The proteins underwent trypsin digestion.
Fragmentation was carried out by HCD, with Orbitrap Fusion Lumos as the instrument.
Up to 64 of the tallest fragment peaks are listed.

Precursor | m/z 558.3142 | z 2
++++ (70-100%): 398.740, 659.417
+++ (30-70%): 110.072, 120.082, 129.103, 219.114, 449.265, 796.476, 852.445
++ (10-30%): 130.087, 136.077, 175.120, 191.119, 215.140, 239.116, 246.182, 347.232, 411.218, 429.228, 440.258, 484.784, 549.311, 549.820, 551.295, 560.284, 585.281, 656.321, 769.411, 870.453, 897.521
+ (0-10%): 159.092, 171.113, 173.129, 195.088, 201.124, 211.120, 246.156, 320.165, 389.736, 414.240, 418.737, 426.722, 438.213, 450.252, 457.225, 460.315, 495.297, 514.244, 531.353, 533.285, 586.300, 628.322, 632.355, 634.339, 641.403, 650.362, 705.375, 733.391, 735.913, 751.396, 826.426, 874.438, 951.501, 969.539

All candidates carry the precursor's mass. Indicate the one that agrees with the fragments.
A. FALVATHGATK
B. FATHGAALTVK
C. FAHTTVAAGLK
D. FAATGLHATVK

Answer: B (FATHGAALTVK).

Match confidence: high, 99%
Labelled peaks:
659.417	y7
398.740	y8++
449.265	y9++
852.445	b9-H2O
129.103	y1-H2O
219.114	b2
796.476	y8
110.072	imm(H)
120.082	imm(F)
191.119	a2
549.311	p-H2O++
130.087	y1-NH3
656.321	b7
897.521	y9
769.411	b8
246.182	y2
484.784	y10++
870.453	b9
239.116	internal TH
347.232	y3
585.281	b6
429.228	a4
215.140	internal LT
440.258	y9-H2O++
426.722	b9-H2O++
751.396	b8-H2O
531.353	y5
195.088	internal HG
457.225	b4
211.120	internal TH-CO
389.736	y8-H2O++
173.129	internal TV-CO
201.124	internal TV
514.244	b5
641.403	y7-H2O
628.322	a7
320.165	b3
951.501	b10-H2O
460.315	y4